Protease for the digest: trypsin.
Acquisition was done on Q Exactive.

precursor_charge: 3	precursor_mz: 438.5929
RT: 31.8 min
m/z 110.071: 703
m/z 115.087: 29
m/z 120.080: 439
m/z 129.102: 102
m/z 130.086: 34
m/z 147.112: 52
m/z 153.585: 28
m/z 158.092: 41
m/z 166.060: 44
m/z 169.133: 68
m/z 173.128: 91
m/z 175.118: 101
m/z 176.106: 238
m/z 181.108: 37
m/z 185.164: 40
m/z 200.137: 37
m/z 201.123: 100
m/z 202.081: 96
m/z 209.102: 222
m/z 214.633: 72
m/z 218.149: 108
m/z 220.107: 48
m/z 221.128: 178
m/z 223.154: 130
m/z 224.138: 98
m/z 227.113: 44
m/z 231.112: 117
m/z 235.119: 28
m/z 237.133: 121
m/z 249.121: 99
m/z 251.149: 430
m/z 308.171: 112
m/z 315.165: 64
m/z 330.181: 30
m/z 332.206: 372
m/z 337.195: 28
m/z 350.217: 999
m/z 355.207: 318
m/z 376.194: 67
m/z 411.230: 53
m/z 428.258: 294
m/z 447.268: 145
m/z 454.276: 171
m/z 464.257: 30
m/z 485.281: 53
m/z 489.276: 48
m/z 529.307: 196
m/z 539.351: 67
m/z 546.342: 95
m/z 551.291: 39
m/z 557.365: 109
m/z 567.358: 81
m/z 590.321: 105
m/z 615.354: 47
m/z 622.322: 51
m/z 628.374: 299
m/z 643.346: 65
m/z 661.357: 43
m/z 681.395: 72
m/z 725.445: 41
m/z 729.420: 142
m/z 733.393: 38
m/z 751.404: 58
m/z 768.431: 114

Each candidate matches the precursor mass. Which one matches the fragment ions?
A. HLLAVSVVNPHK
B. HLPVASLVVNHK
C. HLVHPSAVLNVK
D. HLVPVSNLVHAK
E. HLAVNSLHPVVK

It is D, HLVPVSNLVHAK.

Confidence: almost certain
Marked peaks: 110.071: imm H, 129.102: y1-H2O+, 130.086: y1-NH3+, 147.112: y1+, 181.108: int(HA-CO), 200.137: y2-H2O+, 201.123: y2-NH3+, 202.081: int(SN), 209.102: int(HA), 218.149: y2+, 223.154: a2+, 224.138: b4++, 237.133: int(VH), 251.149: b2+, 308.171: int(VHA), 315.165: int(SNL), 332.206: b3-H2O+, 337.195: y3-H2O+, 350.217: b3+, 355.207: y3+, 447.268: b4+, 454.276: y4+, 464.257: int(NLVH), 546.342: b5+, 567.358: y5+, 615.354: b6-H2O+, 681.395: y6+, 751.404: y7-NH3+, 768.431: y7+